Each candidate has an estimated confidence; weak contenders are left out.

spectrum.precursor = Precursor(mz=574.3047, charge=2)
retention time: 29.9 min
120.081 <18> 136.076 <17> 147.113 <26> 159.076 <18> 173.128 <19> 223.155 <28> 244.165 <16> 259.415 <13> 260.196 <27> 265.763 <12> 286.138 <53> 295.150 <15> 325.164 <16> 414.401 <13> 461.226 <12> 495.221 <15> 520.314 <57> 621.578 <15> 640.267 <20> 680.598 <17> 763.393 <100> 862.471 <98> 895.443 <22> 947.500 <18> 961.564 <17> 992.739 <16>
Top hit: ADVVENPYLK - 0.98
Modifications: none
Theoretical neutral mass: 1146.5921 Da
Precursor mass error: +2.4 ppm
Protein match: 6-phospho-beta-glucosidase, bglA7 (bglA7, Q184X3)
Location: 334-343
Residues the ladder does not order: A1-V3, E5-N6, P7-Y8
Interpreted peaks: 136.08 is immonium Y, 147.11 is y1+, 159.08 is a2+, 260.20 is y2+, 286.14 is b3+, 520.31 is y4+, 763.39 is y6+, 862.47 is y7+

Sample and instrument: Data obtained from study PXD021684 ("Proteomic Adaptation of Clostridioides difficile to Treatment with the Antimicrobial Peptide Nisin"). Species: Clostridioides difficile 630. Experimental condition: strain: 630Δerm; genotype: wild type; material: cells; medium: brain heart infusion; treatment: none (control, before nisin); time: 0 min; extract: membrane fraction; method: Q Exactive, top10 DDA. Digestion: trypsin. Fragmentation mode: HCD.